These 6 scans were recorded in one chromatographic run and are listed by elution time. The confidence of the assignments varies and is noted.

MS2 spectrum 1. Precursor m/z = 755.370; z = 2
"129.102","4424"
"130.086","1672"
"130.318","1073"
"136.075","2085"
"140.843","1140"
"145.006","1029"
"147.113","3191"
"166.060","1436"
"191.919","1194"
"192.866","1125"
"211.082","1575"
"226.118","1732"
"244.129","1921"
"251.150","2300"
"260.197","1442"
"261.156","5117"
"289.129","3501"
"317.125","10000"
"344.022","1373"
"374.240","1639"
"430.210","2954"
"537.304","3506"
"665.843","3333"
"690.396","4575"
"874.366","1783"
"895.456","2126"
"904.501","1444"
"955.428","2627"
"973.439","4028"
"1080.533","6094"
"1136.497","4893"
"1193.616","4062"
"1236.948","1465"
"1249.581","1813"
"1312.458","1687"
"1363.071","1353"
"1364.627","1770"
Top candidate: YH(ox)LGQDGSVYLNK 0.60
Fragment ions: b2 (317.125); y10 (1080.533); y2 (261.156); b10 (1136.497); y1-H2O (129.102); y11 (1193.616); b9 (973.439); y4 (537.304); a2 (289.129); y1 (147.113); b3 (430.210); b9-H2O (955.428); y8 (895.456); imm Y (136.075); y2-NH3 (244.129); b11 (1249.581); b8 (874.366); y1-NH3 (130.086); y3 (374.240)

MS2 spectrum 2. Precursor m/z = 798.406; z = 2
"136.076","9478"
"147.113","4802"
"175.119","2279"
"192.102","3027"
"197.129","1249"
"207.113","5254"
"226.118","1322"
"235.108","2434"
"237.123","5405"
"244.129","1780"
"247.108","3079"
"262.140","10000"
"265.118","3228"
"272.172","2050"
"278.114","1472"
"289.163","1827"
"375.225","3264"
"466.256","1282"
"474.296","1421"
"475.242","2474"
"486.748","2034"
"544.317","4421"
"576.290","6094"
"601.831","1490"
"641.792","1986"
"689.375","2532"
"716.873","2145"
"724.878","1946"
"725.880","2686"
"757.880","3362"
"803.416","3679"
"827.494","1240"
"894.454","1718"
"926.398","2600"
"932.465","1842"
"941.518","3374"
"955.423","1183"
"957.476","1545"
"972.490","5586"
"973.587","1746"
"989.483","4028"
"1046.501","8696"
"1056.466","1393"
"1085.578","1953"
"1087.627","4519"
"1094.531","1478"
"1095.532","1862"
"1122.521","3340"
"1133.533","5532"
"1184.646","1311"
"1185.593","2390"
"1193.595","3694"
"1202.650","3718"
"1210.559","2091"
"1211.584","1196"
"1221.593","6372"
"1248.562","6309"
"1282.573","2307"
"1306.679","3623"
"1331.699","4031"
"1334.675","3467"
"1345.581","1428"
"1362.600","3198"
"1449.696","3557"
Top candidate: YTEN(deam)NFRPVVIDK 0.99
Fragment ions: y2 (262.140); imm Y (136.076); b10 (1221.593); a2 (237.123); y1 (147.113); y9 (1087.627); y9^2 (544.317); y11 (1331.699); y10 (1202.650); a10 (1193.595); a11 (1306.679); b12 (1449.696); b11 (1334.675); b9 (1122.521); y3 (375.225); b2 (265.118); b2-H2O (247.108); b7 (926.398); y12^2 (716.873); a9 isotope (1095.532); y2-H2O (244.129); y8 (973.587); y10^2 (601.831); a9 (1094.531); y4 (474.296); y10-H2O (1184.646); int. PV (197.129)

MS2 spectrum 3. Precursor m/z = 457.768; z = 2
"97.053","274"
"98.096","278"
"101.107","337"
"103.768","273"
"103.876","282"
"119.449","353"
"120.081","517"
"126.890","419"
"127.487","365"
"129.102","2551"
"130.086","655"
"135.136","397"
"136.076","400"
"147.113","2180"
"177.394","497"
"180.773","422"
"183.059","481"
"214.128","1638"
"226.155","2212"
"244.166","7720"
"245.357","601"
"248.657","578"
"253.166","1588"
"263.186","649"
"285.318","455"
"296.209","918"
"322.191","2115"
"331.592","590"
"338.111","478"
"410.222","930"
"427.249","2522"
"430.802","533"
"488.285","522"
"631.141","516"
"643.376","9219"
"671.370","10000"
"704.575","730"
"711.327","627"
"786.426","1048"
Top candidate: (+26)-LRMPFPK 0.85
Fragment ions: b5 (671.370); a5 (643.376); y2 (244.166); y1-H2O (129.102); b3 (427.249); y2-H2O (226.155); y1 (147.113); b3-NH3 (410.222); b2 (296.209); y1-NH3 (130.086); y4 (488.285); imm F (120.081); imm K (101.107)

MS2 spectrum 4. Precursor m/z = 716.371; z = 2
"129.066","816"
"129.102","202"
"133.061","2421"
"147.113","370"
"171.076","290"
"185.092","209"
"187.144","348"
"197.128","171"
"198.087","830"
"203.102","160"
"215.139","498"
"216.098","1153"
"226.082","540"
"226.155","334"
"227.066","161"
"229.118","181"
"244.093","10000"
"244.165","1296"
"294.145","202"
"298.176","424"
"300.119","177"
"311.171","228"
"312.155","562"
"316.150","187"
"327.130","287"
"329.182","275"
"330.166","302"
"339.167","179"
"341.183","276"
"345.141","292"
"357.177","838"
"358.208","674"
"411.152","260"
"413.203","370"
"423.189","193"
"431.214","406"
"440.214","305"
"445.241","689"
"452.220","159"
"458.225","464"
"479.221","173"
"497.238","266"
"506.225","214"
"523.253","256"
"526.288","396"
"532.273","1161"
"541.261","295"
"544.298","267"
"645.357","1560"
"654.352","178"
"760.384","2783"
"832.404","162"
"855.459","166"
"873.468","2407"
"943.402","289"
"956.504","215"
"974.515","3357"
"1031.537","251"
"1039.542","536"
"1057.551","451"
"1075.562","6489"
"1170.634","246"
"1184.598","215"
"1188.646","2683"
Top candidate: N(deam)QITTLDLSSNPK 0.95; NQ(deam)ITTLDLSSNPK 0.05
Fragment ions for the first candidate: b2 (244.093); y10 (1075.562); y9 (974.515); y7 (760.384); y11 (1188.646); y8 (873.468); y6 (645.357); y2 (244.165); y5 (532.273); a2 (216.098); b3 (357.177); y4 (445.241); y3 (358.208); int. TLD-H2O (312.155); b2-H2O (226.082); int. IT (215.139); b4 (458.225); y10-H2O (1057.551); int. TTLD (431.214); y1 (147.113); int. IT-CO (187.144); y2-H2O (226.155); b4-H2O (440.214); int. TLD (330.166); b5-H2O (541.261); y3-NH3 (341.183); a3 (329.182); y11-H2O (1170.634); y9-H2O (956.504); int. TT-H2O (185.092); y1-H2O (129.102); int. DLS (316.150); int. LD (229.118); b3-H2O (339.167); b6-H2O (654.352); int. IT-H2O (197.128); y8-H2O (855.459); b2-NH3 (227.066); int. TT (203.102)

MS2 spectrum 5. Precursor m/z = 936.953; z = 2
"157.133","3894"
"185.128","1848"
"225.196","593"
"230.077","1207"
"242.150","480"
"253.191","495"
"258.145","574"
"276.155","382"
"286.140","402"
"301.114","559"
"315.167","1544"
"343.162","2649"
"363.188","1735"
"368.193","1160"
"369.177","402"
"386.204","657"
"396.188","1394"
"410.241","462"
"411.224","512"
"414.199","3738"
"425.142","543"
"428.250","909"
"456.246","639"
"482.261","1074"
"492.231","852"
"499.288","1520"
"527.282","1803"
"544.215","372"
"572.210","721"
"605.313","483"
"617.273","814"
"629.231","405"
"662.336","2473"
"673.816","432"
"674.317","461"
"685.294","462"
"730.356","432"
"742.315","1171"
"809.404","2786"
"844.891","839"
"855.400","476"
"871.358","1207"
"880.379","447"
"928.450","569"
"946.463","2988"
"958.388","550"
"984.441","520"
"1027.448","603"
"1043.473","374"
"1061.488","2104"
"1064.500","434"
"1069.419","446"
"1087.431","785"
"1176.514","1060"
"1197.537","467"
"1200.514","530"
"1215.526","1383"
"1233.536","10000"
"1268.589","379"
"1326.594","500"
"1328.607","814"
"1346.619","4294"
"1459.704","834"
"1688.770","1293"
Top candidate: AIGGDLIGDDHFGLESEK 0.99
Fragment ions: y11 (1233.536); y12 (1346.619); a2 (157.133); b5 (414.199); y8 (946.463); y7 (809.404); int. IGGD (343.162); y6 (662.336); y9 (1061.488); b2 (185.128); b6 (527.282); y3 (363.188); a6 (499.288); b5-H2O (396.188); y11-H2O (1215.526); y16 (1688.770); int. GGD (230.077); y10 (1176.514); y4 (492.231); y16^2 (844.891); y13 (1459.704); y12-H2O (1328.607); y11^2 (617.273); a5 (386.204); y2-H2O (258.145); int. GDDH (425.142); y5 (605.313); b3 (242.150); y12^2 isotope (674.317); b11 (1064.500); y13^2 (730.356); y12^2 (673.816); int. GDL (286.140); y2 (276.155); b13 (1268.589); y9-H2O (1043.473)

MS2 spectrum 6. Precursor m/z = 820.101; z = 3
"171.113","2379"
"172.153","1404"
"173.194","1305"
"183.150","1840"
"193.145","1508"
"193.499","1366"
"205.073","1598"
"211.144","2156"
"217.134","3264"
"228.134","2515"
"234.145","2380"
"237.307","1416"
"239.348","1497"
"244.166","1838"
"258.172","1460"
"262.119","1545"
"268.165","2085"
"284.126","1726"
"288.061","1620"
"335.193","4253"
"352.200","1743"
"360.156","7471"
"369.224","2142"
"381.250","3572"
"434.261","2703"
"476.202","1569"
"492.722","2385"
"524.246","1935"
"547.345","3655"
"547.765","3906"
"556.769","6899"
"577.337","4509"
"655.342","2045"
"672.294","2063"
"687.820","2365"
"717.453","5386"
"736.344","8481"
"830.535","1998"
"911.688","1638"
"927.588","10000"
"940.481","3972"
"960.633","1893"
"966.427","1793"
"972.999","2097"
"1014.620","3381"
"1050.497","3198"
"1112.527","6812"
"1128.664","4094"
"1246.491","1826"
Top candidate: SPDKNLGLDNFENSPLGLIVTSK 0.99
Fragment ions: y9 (927.588); y7 (717.453); y3 (335.193); y11 (1128.664); b9 (940.481); y5 (547.345); int. PLGL (381.250); y10 (1014.620); y4 (434.261); y2 (234.145); int. PLG (268.165); b6 (655.342); y8 (830.535); b5-H2O (524.246)

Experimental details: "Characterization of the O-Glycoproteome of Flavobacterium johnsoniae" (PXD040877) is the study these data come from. organism=Flavobacterium johnsoniae UW101. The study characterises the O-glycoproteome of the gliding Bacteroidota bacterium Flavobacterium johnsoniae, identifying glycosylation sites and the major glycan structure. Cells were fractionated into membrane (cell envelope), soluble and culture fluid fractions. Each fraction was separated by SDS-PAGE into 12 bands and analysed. Recorded for this sample: strain: UW101; extract: SDS-PAGE gel bands, trypsin digest. Digest: trypsin. Spectra from Orbitrap Fusion Lumos.